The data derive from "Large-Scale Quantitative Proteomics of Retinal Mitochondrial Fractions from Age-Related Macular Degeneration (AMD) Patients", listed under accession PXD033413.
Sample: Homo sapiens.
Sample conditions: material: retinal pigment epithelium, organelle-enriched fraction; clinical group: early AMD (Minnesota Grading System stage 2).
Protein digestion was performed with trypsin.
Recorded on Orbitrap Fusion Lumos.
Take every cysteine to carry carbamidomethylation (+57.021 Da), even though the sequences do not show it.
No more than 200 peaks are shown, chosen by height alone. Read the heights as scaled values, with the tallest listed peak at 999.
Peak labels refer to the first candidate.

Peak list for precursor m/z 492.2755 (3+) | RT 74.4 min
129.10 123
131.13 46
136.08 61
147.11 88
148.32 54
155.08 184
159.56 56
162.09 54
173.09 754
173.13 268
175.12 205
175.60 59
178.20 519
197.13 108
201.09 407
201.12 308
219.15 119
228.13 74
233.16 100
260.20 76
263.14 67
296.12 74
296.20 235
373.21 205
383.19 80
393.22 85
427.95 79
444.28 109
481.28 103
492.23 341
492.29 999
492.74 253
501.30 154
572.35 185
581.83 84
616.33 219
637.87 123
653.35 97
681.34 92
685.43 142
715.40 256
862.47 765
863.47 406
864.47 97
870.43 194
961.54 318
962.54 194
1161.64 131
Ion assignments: 147.11 [y1] | 373.21 [y3] | 501.30 [y4] | 616.33 [y5] | 715.40 [y6] | 862.47 [y7] | 961.54 [y8] | 481.28 [y8 2+] | 1161.64 [y10] | 637.87 [y11 2+] | 201.09 [b2] | 129.10 [y1-H2O] | 383.19 [b4-H2O] | 173.09 [a2] | 173.13 [int(LS-CO)] | 201.12 [int(LS)] | 863.47 [y7 isotope] | 864.47 [y7 2nd isotope] | 962.54 [y8 isotope]
Sequences that fit: {"AELSLVFVDKPEK": "99%"}
Calculated mass: 1473.8079 Da
Error: -2.2 ppm
Backbone bonds with an ion: 9 of 12
Protein: Long-chain-fatty-acid--CoA ligase 1 (ACSL1, P33121)
Neutral mass: 1473.805 Da
Residues whose order the peaks leave open: A1-E2, S4-L5, P11-E12